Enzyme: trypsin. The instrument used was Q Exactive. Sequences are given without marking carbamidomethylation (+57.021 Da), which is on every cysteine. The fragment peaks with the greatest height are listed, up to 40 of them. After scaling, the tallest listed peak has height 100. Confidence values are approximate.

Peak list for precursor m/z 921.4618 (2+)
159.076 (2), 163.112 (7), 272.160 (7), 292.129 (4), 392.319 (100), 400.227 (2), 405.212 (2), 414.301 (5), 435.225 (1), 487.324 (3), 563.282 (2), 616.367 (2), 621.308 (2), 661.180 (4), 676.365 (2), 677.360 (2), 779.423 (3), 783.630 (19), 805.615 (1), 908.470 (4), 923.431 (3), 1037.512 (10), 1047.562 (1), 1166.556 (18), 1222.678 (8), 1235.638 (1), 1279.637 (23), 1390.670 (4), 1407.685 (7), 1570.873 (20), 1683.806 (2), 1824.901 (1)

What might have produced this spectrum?
#1 SAIYQLEEEYENLLK: 99%

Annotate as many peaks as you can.
487.324 = y4, 616.367 = y5, 779.423 = y6, 908.470 = y7, 1037.512 = y8, 1166.556 = y9, 1279.637 = y10, 1407.685 = y11, 159.076 = b2, 272.160 = b3, 435.225 = b4, 563.282 = b5, 676.365 = b6, 1390.670 = y11-NH3, 405.212 = int. IYQ

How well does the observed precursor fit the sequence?
Theoretical m/z = 921.4620, thus error = -0.2 ppm.

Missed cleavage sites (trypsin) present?
No site was missed.

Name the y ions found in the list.
y4, y5, y6, y7, y8, y9, y10 and y11.